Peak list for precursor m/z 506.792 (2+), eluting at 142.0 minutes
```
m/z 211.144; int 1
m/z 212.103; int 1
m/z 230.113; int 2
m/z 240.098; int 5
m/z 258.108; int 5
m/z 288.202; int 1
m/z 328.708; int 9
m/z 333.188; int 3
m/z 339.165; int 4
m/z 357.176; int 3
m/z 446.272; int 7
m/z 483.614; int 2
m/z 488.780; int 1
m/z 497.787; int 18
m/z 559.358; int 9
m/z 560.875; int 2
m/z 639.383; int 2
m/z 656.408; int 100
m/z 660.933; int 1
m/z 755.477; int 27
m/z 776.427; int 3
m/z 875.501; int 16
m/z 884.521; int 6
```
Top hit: QEVPLITGR
Match confidence: near certain, 99%
Mods: none
Formula: C44H77N13O14
Backbone bonds with an ion: 6 of 8
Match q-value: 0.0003
From protein: Cytochrome b559 subunit alpha (psbE, Q6YXL9)
Protein's organism: Physcomitrium patens
Residues whose order the peaks leave open: T7-R9
Explained peaks:
y3	333.188
y4	446.272
y5	559.358
y6	656.408
y6^2+	328.708
y7	755.477
y8	884.521
b2	258.108
b3	357.176
y6-NH3	639.383
b2-H2O	240.098
b3-H2O	339.165
a2	230.113
precursor-H2O^2+	497.787
int PL	211.144

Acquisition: Organism of origin: Physcomitrium patens. enzyme=trypsin. Instrument for these spectra: LTQ Orbitrap Velos.